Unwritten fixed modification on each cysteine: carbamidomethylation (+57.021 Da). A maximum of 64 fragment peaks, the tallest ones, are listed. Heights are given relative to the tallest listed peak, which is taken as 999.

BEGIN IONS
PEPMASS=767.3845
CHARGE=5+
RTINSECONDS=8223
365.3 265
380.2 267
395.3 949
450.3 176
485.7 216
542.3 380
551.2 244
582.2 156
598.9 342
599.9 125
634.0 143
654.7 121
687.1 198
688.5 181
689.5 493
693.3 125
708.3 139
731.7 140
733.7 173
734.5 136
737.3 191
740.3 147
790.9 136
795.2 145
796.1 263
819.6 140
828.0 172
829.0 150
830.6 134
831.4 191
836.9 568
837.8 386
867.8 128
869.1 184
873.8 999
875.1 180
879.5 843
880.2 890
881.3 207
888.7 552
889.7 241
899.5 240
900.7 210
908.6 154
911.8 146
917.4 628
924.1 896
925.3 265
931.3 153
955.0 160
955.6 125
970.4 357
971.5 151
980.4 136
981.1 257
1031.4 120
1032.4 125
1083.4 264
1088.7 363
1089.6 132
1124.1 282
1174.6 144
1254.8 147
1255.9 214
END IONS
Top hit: AAGHYQAEAALLQCTADTLADAVLITTAHAWQHQGK picked at isotope +1
Conf.: 0.90
Mods: only the fixed ones
Formula: C167H259N49O53S
Share of listed intensity explained: 41%
Backbone bonds with an ion: 13 of 35
Taxon: Escherichia coli
Measured neutral mass: 3831.886 Da (M+1 peak)
Residues whose order the peaks leave open: A1-A9, D21-L24, I25-K36
Labelled peaks: 450.3 = b9++ | 485.7 = b10++ | 542.3 = b11++ | 598.9 = b12++ | 689.5 = y12++ | 836.9 = y23+++ | 879.5 = y24+++ | 888.7 = y16++ | 917.4 = y25+++ | 924.1 = y17++ | 955.0 = y26+++ | 970.4 = b10 | 971.5 = b10 isotope | 980.4 = y18++ | 1031.4 = y19++ | 1083.4 = b11 | 1088.7 = y20++ | 1124.1 = y21++ | 1174.6 = y22++ | 1254.8 = y23++

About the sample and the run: The sample derives from Homo sapiens. Experimental condition: strain: RPE-1; material: cell lysate; extract: GFP nanotrap immunoprecipitation; silac channels: GFP (light), GFP-SNX3 (medium), GFP-SNX12 (heavy). Digest: trypsin. Fragmentation was carried out by CID, with LTQ Orbitrap Velos as the instrument. Fragment tolerance: 0.5 m/z.